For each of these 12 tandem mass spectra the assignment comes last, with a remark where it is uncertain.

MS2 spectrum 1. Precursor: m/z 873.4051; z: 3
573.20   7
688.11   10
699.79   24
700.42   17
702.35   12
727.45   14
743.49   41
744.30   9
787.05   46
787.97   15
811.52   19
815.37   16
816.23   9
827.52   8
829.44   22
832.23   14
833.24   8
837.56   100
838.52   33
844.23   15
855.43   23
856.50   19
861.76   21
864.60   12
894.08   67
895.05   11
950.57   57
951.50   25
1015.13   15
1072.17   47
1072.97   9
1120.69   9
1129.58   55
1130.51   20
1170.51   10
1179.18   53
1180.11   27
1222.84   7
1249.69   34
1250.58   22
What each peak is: y7 (815.37) | y12++ (699.79) | y13++ (743.49) | y14++ (787.05) | y15++ (837.56) | y16++ (894.08) | y17++ (950.57) | y18++ (1015.13) | y20++ (1129.58) | y21++ (1179.18) | b7 (832.23) | y20-H2O++ (1120.69) | b5-NH3 (573.20) | y19++ or b19++ (1072.17) | y7 isotope (816.23) | b7 isotope (833.24)
Top hit: C(+71.04)SVDNELLTSSPDQDKPNQETAR
Confidence: fair
Close rivals: none close

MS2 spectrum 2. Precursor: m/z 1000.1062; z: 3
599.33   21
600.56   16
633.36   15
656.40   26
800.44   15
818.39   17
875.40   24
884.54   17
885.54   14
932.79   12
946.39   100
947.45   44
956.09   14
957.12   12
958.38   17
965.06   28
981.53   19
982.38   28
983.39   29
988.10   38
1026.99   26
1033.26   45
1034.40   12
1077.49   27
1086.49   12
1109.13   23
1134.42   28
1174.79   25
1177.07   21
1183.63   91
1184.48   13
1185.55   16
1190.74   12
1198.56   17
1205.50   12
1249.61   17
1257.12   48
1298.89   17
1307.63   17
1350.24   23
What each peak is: y8 (946.39) | y9 (1033.26) | y10 (1134.42) | y11 (1205.50) | y16++ (875.40) | y19++ (1077.49) | y21++ (1183.63) | y22++ (1257.12) | y24++ (1350.24) | b6 (633.36) | b9 (958.38) | b10 (1086.49) | b11 (1249.61) | b17++ (932.79) | b18++ (983.39) | b19++ (1026.99) | b22++ (1190.74) | b24++ (1298.89) | y8 isotope (947.45) | y9 isotope (1034.40)
Top hit: GIEGEFPDIKYPAESC(+57.02)ATSPDDTN(+0.98)NNR
Confidence: speculative
Close rivals: GIEGEFPDIKYPAESC(+57.02)ATSPDDTNNN(+0.98)R (speculative); GIEGEFPDIKYPAESC(+57.02)ATSPDDTNN(+0.98)NR (speculative)

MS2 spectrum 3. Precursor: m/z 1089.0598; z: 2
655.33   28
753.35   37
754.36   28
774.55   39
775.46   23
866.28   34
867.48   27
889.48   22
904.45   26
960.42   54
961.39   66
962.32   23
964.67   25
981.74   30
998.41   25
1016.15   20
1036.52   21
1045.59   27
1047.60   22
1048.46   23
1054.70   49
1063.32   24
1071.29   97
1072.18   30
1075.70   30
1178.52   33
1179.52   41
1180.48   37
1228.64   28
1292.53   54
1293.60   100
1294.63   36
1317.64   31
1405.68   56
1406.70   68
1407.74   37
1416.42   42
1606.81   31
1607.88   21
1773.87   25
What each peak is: y7 (775.46) | y8 (904.45) | y9 (961.39) | y11 (1179.52) | y12 (1293.60) | y13 (1406.70) | y15 (1606.81) | b10 (998.41) | b17 (1773.87) | b7-NH3 (655.33) | y14++ or b8-H2O (753.35) | y9 isotope (962.32) | y11 isotope (1180.48) | y12 isotope (1294.63) | y13 isotope (1407.74) | y15 isotope (1607.88)
Top hit: GETIAVTVLNSMGEEQ(+0.98)ITGVK
Confidence: good
Close rivals: none close

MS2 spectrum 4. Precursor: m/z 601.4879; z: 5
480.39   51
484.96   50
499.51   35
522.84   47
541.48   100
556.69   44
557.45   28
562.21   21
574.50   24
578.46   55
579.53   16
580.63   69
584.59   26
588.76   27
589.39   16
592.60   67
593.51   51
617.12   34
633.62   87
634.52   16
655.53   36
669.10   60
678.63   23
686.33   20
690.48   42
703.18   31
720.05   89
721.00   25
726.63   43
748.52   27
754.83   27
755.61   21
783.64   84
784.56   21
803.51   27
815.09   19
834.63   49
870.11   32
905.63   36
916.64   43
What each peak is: y15++ (726.63) | y16++ (754.83) | y17++ (783.64) | y17+++ (522.84) | b13++ (655.53) | b14++ (720.05) | b15++ (748.52) | b17++ (834.63) | b18++ (870.11) | b19++ (905.63) | b25+++ (803.51) | y15+++ or y10++ (484.96) | b11++ or y6-H2O (578.46) | b6 or y14++ (669.10)
Top hit: MLGN(+0.98)HDKTEGAPGEGGDAALLEEGGALHGAK
Confidence: fair
Close rivals: none close

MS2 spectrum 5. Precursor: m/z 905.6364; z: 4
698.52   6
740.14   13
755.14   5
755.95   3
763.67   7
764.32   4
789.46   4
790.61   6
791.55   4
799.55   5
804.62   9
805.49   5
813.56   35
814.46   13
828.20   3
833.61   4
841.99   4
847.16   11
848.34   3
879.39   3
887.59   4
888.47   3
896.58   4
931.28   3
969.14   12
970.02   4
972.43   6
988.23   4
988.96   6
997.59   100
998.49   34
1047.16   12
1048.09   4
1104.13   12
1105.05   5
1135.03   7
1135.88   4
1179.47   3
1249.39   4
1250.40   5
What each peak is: y10 (1179.47) | y13++ (740.14) | y15++ (847.16) | y17++ (969.14) | y18++ (997.59) | y19++ (1047.16) | y20++ (1104.13) | b11 (1249.39) | b14++ (813.56) | b14-H2O++ (804.62)
Top hit: SEGDFDHWFGAYNVGEDDVNNASPEEAEAYRK selected as M+1
Confidence: tentative
Close rivals: SEGDFDHWFGAYN(+0.98)VGEDDVNNASPEEAEAYRK (speculative)

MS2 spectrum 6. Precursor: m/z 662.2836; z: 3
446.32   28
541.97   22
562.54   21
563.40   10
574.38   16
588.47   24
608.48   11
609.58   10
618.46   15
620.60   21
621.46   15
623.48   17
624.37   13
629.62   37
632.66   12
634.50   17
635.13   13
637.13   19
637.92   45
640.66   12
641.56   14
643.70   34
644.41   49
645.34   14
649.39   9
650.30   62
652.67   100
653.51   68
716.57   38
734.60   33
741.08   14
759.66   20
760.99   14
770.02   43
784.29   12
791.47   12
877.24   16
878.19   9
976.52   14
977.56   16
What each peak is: y4 (446.32) | y6 (574.38) | b6 (649.39) | b14++ (734.60) | b15++ (770.02) | b15-H2O++ (760.99)
Top hit: ENGGQYTC(+57.02)EAATQGAPSDK selected as M+1
Confidence: tentative
Close rivals: none close

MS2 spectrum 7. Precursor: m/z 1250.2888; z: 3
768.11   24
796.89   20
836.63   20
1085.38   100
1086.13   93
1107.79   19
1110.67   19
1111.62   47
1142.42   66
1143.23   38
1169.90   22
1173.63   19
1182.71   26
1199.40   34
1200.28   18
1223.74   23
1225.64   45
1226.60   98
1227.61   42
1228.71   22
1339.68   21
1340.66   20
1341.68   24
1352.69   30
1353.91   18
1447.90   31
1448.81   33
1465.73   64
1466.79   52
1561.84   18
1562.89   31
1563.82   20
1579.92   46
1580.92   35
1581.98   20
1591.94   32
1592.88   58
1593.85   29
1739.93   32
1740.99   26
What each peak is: y8 (836.63) | y11 (1111.62) | y12 (1226.60) | y13 (1339.68) | y16 (1592.88) | y16++ (796.89) | y17 (1739.93) | y21++ (1085.38) | y22++ (1142.42) | y23++ (1199.40) | y33+++ (1169.90) | b10 (1182.71) | b12 (1352.69) | b13 (1465.73) | b14 (1579.92) | b20++ (1107.79) | b13-H2O (1447.90) | b14-H2O (1561.84) | b14-NH3 (1562.89) | y12 isotope (1227.61) | b13 isotope (1466.79) | b14-NH3 isotope (1563.82) | b14 isotope (1580.92) | y16 isotope (1593.85) | y17 isotope (1740.99)
Top hit: ELPDEDKIELAVINPAYVM(+15.99)GPVIN(+0.98)GSMSTSSEVVK
Confidence: good
Close rivals: none close

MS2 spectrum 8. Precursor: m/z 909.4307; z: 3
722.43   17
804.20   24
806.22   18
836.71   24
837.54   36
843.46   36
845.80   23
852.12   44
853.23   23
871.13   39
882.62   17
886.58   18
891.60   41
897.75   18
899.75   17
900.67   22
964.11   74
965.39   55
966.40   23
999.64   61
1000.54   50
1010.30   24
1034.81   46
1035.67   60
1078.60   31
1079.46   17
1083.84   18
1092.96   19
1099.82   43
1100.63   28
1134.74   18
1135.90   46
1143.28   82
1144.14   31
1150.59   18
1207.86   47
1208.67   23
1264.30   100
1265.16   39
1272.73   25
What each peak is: y13++ (871.13) | y15++ (964.11) | y16++ (999.64) | y17++ (1034.81) | y18++ (1099.82) | y19++ (1143.28) | y20++ (1207.86) | y21++ (1264.30) | b9 (886.58)
Top hit: VVLESEAASVYC(+57.02)QYMYLEEDKAK selected as M+1
Confidence: good
Close rivals: none close

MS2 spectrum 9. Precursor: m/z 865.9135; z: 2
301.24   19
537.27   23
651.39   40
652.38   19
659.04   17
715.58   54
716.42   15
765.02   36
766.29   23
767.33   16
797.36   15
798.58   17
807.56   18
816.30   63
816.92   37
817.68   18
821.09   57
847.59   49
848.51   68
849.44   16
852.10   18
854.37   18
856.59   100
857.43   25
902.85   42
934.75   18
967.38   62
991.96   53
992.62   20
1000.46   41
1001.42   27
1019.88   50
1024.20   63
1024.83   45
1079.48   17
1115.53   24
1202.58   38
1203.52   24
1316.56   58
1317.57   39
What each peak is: y5 (537.27) | y6 (651.39) | y7 (766.29) | y9 (1000.46) | y10 (1115.53) | y11 (1202.58) | y12 (1316.56) | y12++ (659.04) | y13++ (715.58) | y14++ (765.02) | b3 (301.24) | b10 (1079.48) | prec-H2O++ (856.59) | y6 isotope (652.38) | y9 isotope (1001.42) | y11 isotope (1203.52) | y12 isotope (1317.57)
Top hit: SNVINSDSFDNPVGHK selected as M+1
Confidence: firm
Close rivals: none close

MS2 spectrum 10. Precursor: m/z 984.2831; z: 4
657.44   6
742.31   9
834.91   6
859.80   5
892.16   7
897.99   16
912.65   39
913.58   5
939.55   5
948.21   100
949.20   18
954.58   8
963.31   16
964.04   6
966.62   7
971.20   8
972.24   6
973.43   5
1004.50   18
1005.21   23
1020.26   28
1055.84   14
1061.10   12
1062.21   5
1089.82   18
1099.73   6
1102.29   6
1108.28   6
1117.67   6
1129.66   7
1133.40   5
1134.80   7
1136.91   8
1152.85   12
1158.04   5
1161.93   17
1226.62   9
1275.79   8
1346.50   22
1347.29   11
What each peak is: y18++ (948.21) | y19++ (1004.50) | y20++ (1061.10) | y21++ (1089.82) | y22++ (1133.40) | y23++ (1161.93) | y24++ (1226.62) | b6 (657.44) | b20++ (1020.26) | b21++ (1055.84) | y23-H2O++ (1152.85) | b19-H2O++ (954.58) | y17++ or y27+++ (912.65)
Top hit: NTTQLVLTQAEIAVEGSGLLAPQTIDISSPIKPGDEVK selected as M+1
Confidence: good
Close rivals: none close

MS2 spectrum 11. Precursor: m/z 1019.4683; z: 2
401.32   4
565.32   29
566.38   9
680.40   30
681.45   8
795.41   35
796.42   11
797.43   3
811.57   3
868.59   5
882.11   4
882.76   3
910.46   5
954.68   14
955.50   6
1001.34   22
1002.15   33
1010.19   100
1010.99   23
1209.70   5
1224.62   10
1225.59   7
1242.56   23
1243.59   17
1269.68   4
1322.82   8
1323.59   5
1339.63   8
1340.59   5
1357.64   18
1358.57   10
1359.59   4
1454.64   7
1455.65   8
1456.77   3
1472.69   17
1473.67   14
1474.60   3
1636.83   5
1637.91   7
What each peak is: y4 (565.32) | y5 (680.40) | y6 (795.41) | y7 (910.46) | y10 (1209.70) | y14 (1636.83) | y16++ (954.68) | b3 (401.32) | b11 (1242.56) | b12 (1357.64) | b13 (1472.69) | b11-H2O (1224.62) | b12-H2O (1339.63) | b13-H2O (1454.64) | b13-NH3 (1455.65) | prec-H2O++ (1010.19) | y4 isotope (566.38) | y5 isotope (681.45) | y6 isotope (796.42) | b11 isotope (1243.59) | b12 isotope (1358.57) | b13-NH3 isotope (1456.77) | b13 isotope (1473.67)
Top hit: ERDNQANSIVDDDINYR selected as M+1
Confidence: firm
Close rivals: none close

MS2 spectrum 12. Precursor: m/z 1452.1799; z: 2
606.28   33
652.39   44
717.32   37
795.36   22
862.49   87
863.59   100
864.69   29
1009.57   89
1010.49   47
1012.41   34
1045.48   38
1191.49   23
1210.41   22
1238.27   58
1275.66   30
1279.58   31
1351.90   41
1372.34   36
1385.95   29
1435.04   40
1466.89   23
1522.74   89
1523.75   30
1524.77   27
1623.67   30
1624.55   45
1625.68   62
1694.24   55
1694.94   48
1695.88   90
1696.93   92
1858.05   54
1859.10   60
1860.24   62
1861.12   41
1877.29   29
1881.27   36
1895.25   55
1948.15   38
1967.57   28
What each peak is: no assignments
Top hit: not identified

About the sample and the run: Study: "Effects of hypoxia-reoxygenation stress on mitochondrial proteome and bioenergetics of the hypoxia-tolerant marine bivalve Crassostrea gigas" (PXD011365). The sample derives from Magallana gigas. Sample details: material: gill mitochondria; extract: phosphoprotein-enriched mitochondrial proteins. Protease used: trypsin. Fragment m/z values are accurate only to about 0.5.